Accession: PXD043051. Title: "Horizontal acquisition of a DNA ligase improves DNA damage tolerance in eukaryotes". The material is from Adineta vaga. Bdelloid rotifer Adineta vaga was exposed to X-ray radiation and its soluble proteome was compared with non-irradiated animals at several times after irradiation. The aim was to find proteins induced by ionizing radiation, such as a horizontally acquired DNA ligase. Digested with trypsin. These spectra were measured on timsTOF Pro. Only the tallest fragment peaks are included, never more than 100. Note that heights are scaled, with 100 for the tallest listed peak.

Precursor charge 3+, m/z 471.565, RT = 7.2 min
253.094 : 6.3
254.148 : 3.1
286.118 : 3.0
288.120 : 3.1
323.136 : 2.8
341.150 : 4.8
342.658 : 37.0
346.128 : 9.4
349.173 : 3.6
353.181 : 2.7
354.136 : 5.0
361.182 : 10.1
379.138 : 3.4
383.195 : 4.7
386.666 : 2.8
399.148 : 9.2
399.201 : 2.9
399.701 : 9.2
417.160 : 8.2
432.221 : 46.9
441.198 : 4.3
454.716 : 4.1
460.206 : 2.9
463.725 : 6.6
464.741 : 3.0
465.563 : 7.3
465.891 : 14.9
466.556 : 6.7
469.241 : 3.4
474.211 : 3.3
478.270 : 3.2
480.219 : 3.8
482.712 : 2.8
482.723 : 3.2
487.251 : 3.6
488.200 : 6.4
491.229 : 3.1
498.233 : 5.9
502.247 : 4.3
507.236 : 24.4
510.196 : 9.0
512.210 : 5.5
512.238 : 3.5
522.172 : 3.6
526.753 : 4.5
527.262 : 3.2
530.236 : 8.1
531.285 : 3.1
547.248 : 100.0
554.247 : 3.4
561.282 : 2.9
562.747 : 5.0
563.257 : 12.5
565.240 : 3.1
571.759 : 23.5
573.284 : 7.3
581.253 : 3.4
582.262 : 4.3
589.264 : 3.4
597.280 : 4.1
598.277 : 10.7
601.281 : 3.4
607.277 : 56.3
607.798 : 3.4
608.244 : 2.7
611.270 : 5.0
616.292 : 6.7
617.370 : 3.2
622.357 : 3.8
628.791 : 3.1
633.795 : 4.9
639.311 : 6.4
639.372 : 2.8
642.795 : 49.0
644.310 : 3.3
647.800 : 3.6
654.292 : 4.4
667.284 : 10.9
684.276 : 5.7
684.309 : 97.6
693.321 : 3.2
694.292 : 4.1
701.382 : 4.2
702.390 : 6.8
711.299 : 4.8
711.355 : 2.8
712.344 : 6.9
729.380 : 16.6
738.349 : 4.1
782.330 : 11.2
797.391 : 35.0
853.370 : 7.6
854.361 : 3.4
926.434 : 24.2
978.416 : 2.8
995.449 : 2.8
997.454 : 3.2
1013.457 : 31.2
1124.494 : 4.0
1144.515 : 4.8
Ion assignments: 361.182 = y3 +ADR, 432.221 = y4 +A, 547.248 = y5 +D, 684.309 = y6 +H, 342.658 = y6^2, 797.391 = y7 +L, 399.201 = y7^2, 926.434 = y8 +E, 463.725 = y8^2, 1013.457 = y9 +S, 507.236 = y9^2, 571.759 = y10^2 +E, 607.277 = y11^2 +A, 642.795 = y12^2 +A, 487.251 = b5, 616.292 = b6 +E, 729.380 = b7 +L, 526.753 = b10^2 +HDA, 667.284 = y6-NH3, 454.716 = y8-H2O^2, 995.449 = y9-H2O, 498.233 = y9-H2O^2, 1124.494 = y10-H2O, 562.747 = y10-H2O^2, 633.795 = y12-H2O^2, 254.148 = b3-NH3, 383.195 = b4-NH3, 469.241 = b5-H2O, 598.277 = b6-H2O, 712.344 = b7-NH3, 482.723 = b9-NH3^2, 611.270 = b12-NH3^2, 701.382 = a7, 465.563 = precursor-H2O^3, 465.891 = precursor-NH3^3, 253.094 = int(HD), 288.120 = int(AES), 346.128 = int(ESE), 417.160 = int(AESE)
Best match: KAAESELHDAADR (prob. 0.99)
Molecular formula: C57H93N19O23
Monoisotopic mass: 1411.6692 Da
Bonds covered: 10 of 12
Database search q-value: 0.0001
Order taken from the database: A11-R13